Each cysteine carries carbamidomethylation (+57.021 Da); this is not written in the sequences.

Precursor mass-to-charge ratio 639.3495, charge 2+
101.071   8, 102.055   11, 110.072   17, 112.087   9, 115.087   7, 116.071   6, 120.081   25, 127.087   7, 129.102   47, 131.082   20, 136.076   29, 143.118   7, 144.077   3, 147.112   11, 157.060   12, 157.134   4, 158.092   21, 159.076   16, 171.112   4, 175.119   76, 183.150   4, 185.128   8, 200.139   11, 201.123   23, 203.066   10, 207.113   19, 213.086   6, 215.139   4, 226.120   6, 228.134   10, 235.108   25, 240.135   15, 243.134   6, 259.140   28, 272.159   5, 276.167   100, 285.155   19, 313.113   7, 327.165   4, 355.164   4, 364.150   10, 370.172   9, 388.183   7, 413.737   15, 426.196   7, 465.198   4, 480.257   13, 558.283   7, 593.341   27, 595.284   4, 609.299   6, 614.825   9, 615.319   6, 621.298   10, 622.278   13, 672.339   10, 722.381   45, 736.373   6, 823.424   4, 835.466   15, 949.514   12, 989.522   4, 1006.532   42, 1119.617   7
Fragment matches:
102.055 → imm. E
112.087 → imm. R-17
131.082 → a2
136.076 → imm. Y
158.092 → y1-17
159.076 → b2
175.119 → y1
272.159 → b3
285.155 → int(LGN)
426.196 → b5-17
480.257 → y4
593.341 → y5
722.381 → y6
835.466 → y7
949.514 → y8
1006.532 → y9
1119.617 → y10
Proposed peptide: SALGNIEIAYAR
Est. probability: 0.99
PTMs: none; Calculated monoisotopic mass: 1276.6776 Da; Error: +5.4 ppm; Backbone bonds with an ion: 8 of 11; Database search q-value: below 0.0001; Protein match: Uncharacterized protein (DPMN_170076, A0A9D4ICK6); Species: Dreissena polymorpha; Residues the ladder does not order: S1-A2, A9-A11

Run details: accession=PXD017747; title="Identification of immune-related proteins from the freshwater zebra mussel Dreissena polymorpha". Derived from Dreissena polymorpha. The protein sample was treated with trypsin for digestion. MS instrument: Q Exactive HF.